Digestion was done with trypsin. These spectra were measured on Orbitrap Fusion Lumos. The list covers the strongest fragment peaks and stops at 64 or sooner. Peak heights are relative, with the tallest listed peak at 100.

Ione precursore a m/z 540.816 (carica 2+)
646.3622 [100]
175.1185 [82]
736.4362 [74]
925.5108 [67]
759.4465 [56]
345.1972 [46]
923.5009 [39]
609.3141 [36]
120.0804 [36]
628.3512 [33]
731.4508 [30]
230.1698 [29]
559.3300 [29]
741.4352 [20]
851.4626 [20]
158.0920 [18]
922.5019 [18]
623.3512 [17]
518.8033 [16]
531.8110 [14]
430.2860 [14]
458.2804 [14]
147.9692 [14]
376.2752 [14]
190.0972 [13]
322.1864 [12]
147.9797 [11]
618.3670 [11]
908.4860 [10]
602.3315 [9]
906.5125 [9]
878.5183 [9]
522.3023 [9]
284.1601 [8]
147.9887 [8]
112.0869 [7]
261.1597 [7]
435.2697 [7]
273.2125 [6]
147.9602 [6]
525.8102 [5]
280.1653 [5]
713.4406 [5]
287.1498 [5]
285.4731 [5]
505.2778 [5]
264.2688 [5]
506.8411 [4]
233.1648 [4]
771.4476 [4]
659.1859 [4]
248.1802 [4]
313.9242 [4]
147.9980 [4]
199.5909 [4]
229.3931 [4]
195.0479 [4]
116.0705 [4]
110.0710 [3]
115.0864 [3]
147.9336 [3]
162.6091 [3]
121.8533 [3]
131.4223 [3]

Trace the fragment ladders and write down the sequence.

Precursor m/z = 540.816, charge = 2+, neutral mass = 1079.617 Da.

y ions, from the C-terminus, starting at water plus a proton (19.018):
y1 175.1185: +156.1007 = R
y2 322.1864: +147.0679 = F
y3 435.2697: +113.0833 = L/I
y4 522.3023: +87.0326 = S
y5 623.3512: +101.0489 = T
y6 736.4362: +113.0850 = L/I
Last y ion to whole peptide (MH+): 344.19 = D with the terminal +229.16

Series: b; read from: N-terminus; start: a proton (1.007):
b1 345.1972: +344.1899 = D with the terminal +229.16
b2 458.2804: +113.0832 = L/I
b3 559.3300: +101.0496 = T
b4 646.3622: +87.0322 = S
b5 759.4465: +113.0843 = L/I
b6 906.5125: +147.0660 = F
Gap between the last b ion and the whole peptide (MH+, less water): 156.10 = R

Spectrum assigned to [TMT6plex]-DITSLFR (calc. 1079.618 Da). The masses do not tell L from I, so that choice is not read from the ladders.

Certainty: 0.99
Fragment matches:
* 646.3622 = b4
* 175.1185 = y1
* 736.4362 = y6
* 759.4465 = b5
* 345.1972 = b1
* 120.0804 = immonium F
* 628.3512 = b4-H2O
* 731.4508 = a5
* 230.1698 = cleaved tag
* 559.3300 = b3
* 741.4352 = b5-H2O
* 158.0920 = y1-NH3
* 623.3512 = y5
* 531.8110 = parent-H2O(2+)
* 430.2860 = a2
* 458.2804 = b2
* 322.1864 = y2
* 618.3670 = a4
* 906.5125 = b6
* 878.5183 = a6
* 522.3023 = y4
* 112.0869 = immonium R-NH3
* 261.1597 = int(LF)
* 435.2697 = y3
* 505.2778 = y4-NH3
* 233.1648 = int(LF-CO)